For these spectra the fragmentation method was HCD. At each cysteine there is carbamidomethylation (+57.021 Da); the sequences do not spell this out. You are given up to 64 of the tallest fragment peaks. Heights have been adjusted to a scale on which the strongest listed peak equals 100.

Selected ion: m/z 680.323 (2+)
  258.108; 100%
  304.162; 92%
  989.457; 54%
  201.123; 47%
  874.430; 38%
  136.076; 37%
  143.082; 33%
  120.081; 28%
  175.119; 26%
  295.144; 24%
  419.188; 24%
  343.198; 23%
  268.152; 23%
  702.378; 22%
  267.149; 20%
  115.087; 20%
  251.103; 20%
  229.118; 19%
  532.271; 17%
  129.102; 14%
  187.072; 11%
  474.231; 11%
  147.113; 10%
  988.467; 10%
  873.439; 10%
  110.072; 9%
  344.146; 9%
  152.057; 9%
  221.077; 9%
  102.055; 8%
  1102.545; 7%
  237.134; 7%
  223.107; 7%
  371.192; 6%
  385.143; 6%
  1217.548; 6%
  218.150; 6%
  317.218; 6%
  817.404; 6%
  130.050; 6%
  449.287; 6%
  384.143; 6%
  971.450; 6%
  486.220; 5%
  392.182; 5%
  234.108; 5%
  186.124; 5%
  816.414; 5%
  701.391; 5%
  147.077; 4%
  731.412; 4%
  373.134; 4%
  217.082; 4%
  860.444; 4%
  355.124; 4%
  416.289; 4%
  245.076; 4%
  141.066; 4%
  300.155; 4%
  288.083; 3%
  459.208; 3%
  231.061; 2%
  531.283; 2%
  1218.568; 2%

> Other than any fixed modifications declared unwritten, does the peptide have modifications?
Reportable modification: yes; deamidation on N11.

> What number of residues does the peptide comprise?
Peptide length = 13 residues.

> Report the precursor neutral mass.
Taking the proton mass 1.00728 off the m/z and then multiplying by 2 gives 1358.631 Da.

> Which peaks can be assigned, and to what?
y1 +R (175.119) | y2 +E (304.162) | y3 +N[+0.9840] (419.188) | y4 +L (532.271) | y6 +GI (702.378) | y7 +D (817.404) | y8 +G (874.430) | y9 +D (989.457) | y10 +I (1102.545) | b2 +AA (143.082) | b3 +D (258.108) | b4 +I (371.192) | b5 +D (486.220) | y9-H2O (971.450) | a2 (115.087) | a4 (343.198) | internal AD (187.072) | internal DI-CO (201.123) | internal N[+0.9840]E-CO (217.082) | internal DI (229.118) | internal N[+0.9840]E (245.076) | internal DGD (288.083) | internal ADI (300.155) | internal DID (344.146) | immonium E (102.055)

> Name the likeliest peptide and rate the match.
AADIDGDGILN[+0.9840]ER (99%)

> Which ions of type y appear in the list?
y1, y2, y3, y4, y6, y7, y8, y9 and y10.